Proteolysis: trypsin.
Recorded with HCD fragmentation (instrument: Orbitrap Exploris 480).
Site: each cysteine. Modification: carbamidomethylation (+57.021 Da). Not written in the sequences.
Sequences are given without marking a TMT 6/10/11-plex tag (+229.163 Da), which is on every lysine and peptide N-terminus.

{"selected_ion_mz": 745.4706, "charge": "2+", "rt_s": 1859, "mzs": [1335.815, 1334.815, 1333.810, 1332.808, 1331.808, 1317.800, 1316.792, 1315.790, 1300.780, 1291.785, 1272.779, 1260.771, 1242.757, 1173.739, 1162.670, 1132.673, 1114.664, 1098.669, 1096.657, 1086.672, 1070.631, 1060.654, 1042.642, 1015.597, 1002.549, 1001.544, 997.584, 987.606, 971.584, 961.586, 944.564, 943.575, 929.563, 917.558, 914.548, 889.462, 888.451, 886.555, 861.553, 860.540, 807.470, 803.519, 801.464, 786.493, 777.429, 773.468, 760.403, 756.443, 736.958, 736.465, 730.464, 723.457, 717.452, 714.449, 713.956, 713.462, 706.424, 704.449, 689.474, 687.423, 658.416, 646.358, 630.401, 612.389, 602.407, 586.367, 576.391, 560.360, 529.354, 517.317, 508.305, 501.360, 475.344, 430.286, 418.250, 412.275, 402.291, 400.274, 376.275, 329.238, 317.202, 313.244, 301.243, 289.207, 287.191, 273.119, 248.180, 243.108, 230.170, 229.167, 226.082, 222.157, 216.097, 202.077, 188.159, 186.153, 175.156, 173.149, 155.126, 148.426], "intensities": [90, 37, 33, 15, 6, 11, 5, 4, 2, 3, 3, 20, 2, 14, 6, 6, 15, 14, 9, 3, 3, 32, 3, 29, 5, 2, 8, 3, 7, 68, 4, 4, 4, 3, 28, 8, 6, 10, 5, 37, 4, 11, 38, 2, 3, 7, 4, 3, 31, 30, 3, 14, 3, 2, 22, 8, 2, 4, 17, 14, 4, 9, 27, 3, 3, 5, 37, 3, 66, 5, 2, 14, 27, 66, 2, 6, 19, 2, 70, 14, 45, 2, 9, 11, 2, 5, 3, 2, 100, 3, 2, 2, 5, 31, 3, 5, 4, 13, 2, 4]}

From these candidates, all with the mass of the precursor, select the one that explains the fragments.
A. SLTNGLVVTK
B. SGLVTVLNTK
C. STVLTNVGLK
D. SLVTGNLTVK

Answer: D
Count of matched b and y ions: 8 for A, 9 for B, 9 for C and 18 for D.

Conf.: 0.99
Peaks accounted for: y1 (376.275), y2 (475.344), y3 (576.391), y4 (689.474), y5 (803.519), y6 (860.540), y7 (961.586), y8 (1060.654), y9 (1173.739), b1 (317.202), b2 (430.286), b3 (529.354), b4 (630.401), b5 (687.423), b6 (801.464), b7 (914.548), b8 (1015.597), b9 (1114.664), y5-NH3 (786.493), y7-H2O (943.575), y7-NH3 (944.564), y8-H2O (1042.642), b2-H2O (412.275), b4-H2O (612.389), b8-H2O (997.584), b9-H2O (1096.657), a1 (289.207), a2 (402.291), a3 (501.360), a4 (602.407), a6 (773.468), a7 (886.555), a8 (987.606), a9 (1086.672), prec-H2O++ (736.465), prec-NH3++ (736.958), TGN internal (273.119), intact tag (230.170)